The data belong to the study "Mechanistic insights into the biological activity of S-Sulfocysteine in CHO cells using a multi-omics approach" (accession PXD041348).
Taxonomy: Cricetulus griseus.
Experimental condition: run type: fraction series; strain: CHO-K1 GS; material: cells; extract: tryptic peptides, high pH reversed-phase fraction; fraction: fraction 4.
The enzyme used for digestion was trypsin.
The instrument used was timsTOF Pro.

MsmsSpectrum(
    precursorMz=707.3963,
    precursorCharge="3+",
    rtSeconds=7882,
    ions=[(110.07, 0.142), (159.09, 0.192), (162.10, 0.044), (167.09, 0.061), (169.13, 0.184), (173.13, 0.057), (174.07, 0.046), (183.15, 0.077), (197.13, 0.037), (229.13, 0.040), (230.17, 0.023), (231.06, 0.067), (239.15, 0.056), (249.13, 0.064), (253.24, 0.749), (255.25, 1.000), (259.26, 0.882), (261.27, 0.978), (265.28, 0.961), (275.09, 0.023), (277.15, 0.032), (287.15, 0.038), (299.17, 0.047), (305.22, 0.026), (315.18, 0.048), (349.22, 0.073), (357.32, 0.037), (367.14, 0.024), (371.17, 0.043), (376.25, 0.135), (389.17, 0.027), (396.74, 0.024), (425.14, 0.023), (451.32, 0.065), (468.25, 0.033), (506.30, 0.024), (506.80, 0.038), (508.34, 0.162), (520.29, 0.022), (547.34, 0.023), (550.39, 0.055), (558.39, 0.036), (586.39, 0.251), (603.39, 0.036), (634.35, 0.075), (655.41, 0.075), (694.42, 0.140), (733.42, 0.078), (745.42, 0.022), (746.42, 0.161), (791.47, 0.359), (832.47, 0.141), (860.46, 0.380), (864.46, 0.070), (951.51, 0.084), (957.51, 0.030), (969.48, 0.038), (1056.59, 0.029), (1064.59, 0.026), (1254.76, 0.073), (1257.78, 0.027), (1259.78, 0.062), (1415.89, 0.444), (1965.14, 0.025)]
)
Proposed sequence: [+304.2071]-APIC[+57.0215]NPVLC[+57.0215]PWGK[+304.2071]
Confidence: near certain
Runners-up: none
PTMs: a TMTpro tag on the N-terminus, carbamidomethylation on C4, carbamidomethylation on C9 and a TMTpro tag on K13 | Formula: C84[13C]14H156N20[15N]4O23S2 | Cleavages seen: 11 of 12 | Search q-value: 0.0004 | Observed mass: 2119.167 Da
Fragment assignments:
860.46,b(5)
791.47,y(4)
586.39,b(3)
159.09,W immonium
508.34,y(2)
746.42,b(4)
694.42,y(3)
376.25,b(1)
951.51,y(5)
864.46,y(12)-NH3^2+
451.32,y(1)
558.39,a(3)
957.51,b(6)
1056.59,b(7)
1064.59,y(6)